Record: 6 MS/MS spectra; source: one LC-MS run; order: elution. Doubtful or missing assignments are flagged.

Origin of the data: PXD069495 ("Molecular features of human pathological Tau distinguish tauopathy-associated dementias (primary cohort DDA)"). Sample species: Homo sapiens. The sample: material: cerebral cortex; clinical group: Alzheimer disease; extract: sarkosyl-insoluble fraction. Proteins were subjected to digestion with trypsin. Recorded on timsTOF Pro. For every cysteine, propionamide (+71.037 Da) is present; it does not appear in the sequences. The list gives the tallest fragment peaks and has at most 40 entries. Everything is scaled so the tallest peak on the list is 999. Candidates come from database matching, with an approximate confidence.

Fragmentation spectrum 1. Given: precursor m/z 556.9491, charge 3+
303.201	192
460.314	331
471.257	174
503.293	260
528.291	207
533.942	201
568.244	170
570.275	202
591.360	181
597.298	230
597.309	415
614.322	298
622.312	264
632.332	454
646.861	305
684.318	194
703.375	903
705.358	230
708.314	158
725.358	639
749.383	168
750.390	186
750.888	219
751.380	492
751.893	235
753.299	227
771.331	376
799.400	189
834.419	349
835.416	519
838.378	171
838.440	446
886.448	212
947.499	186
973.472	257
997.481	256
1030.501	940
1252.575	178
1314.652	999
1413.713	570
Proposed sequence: APSVANVGSHCDLSLK
Match probability: 99%
Share of listed intensity explained: 31% | Species: Homo sapiens | Neutral mass: 1667.825 Da | Order not shown by the fragments: N6-V7, C11-D12, L13-K16
Fragment ions: 460.31 y_4, 749.38 y_6, 886.45 y_7, 973.47 y_8, 1030.50 y_9, 622.31 y_11++, 1314.65 y_12, 1413.71 y_13, 750.89 y_14++, 799.40 y_15++

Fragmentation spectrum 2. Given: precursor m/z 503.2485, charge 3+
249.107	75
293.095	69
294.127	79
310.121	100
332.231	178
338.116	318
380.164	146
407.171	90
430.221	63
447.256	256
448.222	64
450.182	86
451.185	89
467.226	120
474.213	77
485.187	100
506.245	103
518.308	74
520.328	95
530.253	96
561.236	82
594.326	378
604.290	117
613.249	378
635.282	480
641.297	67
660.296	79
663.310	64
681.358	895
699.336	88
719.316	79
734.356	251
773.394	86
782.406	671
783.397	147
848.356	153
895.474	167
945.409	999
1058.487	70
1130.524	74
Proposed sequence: YCFQITSFDGKK
Match probability: 99%
Share of listed intensity explained: 46% | Species: Homo sapiens | Neutral mass: 1506.724 Da | Order not shown by the fragments: Y1-C2, G10-K12
Fragment ions: 332.23 y_3, 447.26 y_4, 594.33 y_5, 681.36 y_6, 782.41 y_7, 338.12 b_2, 485.19 b_3, 613.25 b_4, 310.12 a_2, 448.22 int(FDGK), 450.18 int(CFQ), 451.19 int(TSFD)

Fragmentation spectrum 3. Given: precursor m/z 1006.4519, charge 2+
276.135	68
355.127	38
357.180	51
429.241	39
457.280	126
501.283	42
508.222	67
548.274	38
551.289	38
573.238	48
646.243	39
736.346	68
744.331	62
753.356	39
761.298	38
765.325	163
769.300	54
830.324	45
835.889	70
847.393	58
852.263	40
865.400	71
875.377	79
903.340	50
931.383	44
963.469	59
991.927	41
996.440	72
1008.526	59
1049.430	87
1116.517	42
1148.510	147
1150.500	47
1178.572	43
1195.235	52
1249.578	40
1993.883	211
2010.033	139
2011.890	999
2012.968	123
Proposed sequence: FQMTQEVVCDECPNVK
Match probability: 90%
Share of listed intensity explained: 52% | Species: Homo sapiens | Neutral mass: 2010.889 Da | Order not shown by the fragments: F1-Q2, M3-T4, Q5-E6, D10-C12, P13-K16
Fragment ions: 457.28 y_4, 875.38 y_7, 1049.43 y_8, 1148.51 y_9, 276.14 b_2, 508.22 b_4, 765.33 b_6, 963.47 b_8, 744.33 y_12-NH3++, 2011.89 p, 357.18 int(QEV)

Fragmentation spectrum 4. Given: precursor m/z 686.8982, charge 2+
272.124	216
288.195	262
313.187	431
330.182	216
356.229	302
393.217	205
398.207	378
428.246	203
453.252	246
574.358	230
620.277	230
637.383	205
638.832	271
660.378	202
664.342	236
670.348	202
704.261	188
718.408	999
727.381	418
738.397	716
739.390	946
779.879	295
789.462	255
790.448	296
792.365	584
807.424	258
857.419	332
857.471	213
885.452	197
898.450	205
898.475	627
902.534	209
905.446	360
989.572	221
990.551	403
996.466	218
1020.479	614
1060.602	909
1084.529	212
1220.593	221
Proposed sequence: AGLAASIAGSSIINK
Match probability: 90%
Share of listed intensity explained: 25% | Species: Homo sapiens | Neutral mass: 1371.782 Da | Order not shown by the fragments: A1-A4, I7-A8, G9-S10, S11-K15
Fragment ions: 574.36 y_5, 718.41 y_7, 902.53 y_9, 989.57 y_10, 1060.60 y_11, 313.19 b_4, 356.23 y_3-H2O, 453.25 b_6-H2O

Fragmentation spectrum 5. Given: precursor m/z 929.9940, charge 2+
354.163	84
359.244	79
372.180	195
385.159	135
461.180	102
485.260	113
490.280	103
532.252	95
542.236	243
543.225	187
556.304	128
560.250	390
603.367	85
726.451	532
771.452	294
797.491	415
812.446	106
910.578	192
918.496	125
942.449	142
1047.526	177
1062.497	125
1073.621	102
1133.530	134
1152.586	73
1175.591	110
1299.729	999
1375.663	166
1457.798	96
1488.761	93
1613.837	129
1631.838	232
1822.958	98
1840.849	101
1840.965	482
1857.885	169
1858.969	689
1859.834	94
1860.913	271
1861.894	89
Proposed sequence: QVCGTPEYIAPEVILR
Match probability: 90%
Share of listed intensity explained: 57% | Neutral mass: 1857.973 Da | Order not shown by the fragments: Q1-V2, G4-T5, P6-E7, P11-R16
Fragment ions: 726.45 y_6, 797.49 y_7, 910.58 y_8, 1073.62 y_9, 1299.73 y_11, 1457.80 y_13, 1631.84 y_14, 560.25 b_5, 1062.50 b_9, 1133.53 b_10, 1613.84 y_14-H2O, 385.16 b_3-NH3, 542.24 b_5-H2O, 543.23 b_5-NH3, 532.25 a_5, 1858.97 p
Another precursor seems to contribute: EIEIAEQEM(ox)PALMALR (2+), giving 372.18 b_3, 485.26 b_4, 490.28 y_4, 603.37 y_5, 771.45 y_7, 918.50 y_8, 942.45 b_8, 1175.59 y_10, 1375.66 y_12, 1488.76 y_13

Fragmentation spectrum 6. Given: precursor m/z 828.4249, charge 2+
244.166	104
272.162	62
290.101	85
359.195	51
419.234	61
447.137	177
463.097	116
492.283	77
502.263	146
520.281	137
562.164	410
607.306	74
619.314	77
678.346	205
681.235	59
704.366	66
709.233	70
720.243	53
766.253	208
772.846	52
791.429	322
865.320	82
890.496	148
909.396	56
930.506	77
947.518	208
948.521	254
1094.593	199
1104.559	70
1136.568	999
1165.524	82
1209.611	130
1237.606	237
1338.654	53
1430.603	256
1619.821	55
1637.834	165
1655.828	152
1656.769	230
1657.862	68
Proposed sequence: TGLFTPDM(ox)AFEAIVK
Match probability: 60%
Neutral mass: 1654.835 Da
Fragment ions: 1136.57 y_10, 1237.61 y_11, 619.31 y_11++, 272.16 b_3, 419.23 b_4, 520.28 b_5, 502.26 b_5-H2O, 244.17 a_3, 492.28 a_5